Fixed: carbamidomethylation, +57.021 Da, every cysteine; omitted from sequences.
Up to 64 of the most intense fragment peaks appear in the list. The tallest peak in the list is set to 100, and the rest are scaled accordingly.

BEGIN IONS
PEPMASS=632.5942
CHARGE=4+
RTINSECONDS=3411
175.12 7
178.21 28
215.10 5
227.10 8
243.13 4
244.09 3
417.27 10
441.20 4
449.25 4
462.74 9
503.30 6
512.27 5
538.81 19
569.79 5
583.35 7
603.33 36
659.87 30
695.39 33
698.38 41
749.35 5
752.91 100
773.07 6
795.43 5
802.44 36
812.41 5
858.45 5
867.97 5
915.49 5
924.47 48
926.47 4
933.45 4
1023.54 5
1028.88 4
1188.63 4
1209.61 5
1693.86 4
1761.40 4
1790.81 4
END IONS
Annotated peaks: y1 +R 175.12; y6++ 417.27; y8++ +GD 503.30; y9++ +A 538.81; y10++ +E 603.33; y11++ +L 659.87; y12++ +A 695.39; y13++ +D 752.91; y14++ +V 802.44; y16++ +PE 915.49; b5 583.35; b6 +D 698.38; b7 +P 795.43; b8 +E 924.47; b8++ 462.74; b9 +V 1023.54; b9++ 512.27; b10++ +D 569.79; b11 +A 1209.61; y10-NH3 1188.63; y15-NH3++ 858.45; int. VD 215.10; int. PE 227.10; int. LE 243.13; int. AGD 244.09; int. DPEV 441.20
Match: LVRVDDPEVDALEAGDRLLYIR
Confidence: 0.99
Modified residues: none
Monoisotopic mass: 2526.3442 Da
Precursor mass error: +1.4 ppm
Matched intensity: 85%
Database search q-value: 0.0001
Observed mass: 2526.348 Da

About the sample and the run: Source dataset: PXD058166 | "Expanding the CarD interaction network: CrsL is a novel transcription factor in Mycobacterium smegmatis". The sample material stems from Mycolicibacterium smegmatis. Digestion was done with trypsin. The mass spectrometer used was Orbitrap Fusion Lumos, with HCD as the fragmentation method.